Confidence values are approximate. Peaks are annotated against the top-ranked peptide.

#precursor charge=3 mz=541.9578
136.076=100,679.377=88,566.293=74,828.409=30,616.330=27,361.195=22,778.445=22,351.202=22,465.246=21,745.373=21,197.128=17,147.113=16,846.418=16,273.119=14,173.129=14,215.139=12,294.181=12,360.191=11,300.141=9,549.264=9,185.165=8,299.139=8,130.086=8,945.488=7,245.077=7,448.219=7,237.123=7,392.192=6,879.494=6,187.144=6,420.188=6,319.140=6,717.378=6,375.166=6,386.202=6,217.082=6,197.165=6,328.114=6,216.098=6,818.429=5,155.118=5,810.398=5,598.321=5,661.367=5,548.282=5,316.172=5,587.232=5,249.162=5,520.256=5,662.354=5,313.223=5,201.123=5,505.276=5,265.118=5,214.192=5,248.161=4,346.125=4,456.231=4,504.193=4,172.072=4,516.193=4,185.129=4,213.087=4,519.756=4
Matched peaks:
ion	m/z
y1 +K	147.113
y2 +F	294.181
y3 +G	351.202
y4 +N	465.246
y5 +T	566.293
y6 +I	679.377
y7 +V	778.445
y8 +T	879.494
b3 +KIA	313.223
b6 +STD	616.330
b7 +E	745.373
b8 +T	846.418
b9 +V	945.488
y1-NH3	130.086
y4-NH3	448.219
y5-H2O	548.282
y5-NH3	549.264
y6-H2O	661.367
y6-NH3	662.354
b6-H2O	598.321
b8-H2O	828.409
a2	214.192
a7	717.378
a8	818.429
internal-NG	172.072
internal-TV-CO	173.129
internal-IA	185.129
internal-IT-CO	187.144
internal-IT-H2O	197.128
internal-TV	201.123
internal-IT	215.139
internal-TN	216.098
internal-TD	217.082
internal-DE	245.077
internal-TNG	273.119
internal-NGF	319.140
internal-TDE-H2O	328.114
internal-TDE	346.125
internal-ITNG	386.202
internal-TNGF	420.188
Peptide: KIASTDETVITNGFK (confidence 0.99)
Molecular formula: C71H118N18O25
Explained intensity: 69%
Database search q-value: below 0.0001

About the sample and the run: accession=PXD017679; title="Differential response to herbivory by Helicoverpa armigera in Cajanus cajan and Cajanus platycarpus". Species: Cajanus cajan. Sample details: material: leaf. The protease used was trypsin. Acquired on Q Exactive HF.